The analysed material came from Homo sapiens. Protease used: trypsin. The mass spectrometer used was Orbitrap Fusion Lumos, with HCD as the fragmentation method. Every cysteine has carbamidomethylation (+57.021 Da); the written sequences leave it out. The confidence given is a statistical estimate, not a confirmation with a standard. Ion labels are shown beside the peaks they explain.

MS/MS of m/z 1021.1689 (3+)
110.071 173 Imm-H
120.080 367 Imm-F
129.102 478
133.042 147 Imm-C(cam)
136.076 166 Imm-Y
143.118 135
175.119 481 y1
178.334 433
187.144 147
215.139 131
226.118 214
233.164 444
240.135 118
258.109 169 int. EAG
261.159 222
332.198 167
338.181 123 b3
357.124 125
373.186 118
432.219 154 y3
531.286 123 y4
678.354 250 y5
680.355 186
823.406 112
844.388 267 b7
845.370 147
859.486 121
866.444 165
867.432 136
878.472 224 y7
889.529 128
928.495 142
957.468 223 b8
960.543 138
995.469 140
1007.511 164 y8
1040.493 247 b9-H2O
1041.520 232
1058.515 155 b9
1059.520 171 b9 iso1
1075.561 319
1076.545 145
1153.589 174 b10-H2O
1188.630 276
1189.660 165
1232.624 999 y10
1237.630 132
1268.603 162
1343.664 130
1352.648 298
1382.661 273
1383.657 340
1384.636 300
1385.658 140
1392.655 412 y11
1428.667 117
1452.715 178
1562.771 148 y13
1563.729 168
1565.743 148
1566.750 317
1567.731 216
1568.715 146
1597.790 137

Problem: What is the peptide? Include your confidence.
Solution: LSHLDYDITLQEAGLCPQETVFVQER (0.99)

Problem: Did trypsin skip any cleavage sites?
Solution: None were missed.

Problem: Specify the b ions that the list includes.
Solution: b3, b7, b8 and b9.

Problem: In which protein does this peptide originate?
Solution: UBX domain-containing protein 7 (UBXN7, O94888), residues 463 to 488.

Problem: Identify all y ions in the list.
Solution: y1, y3, y4, y5, y7, y8, y10, y11 and y13.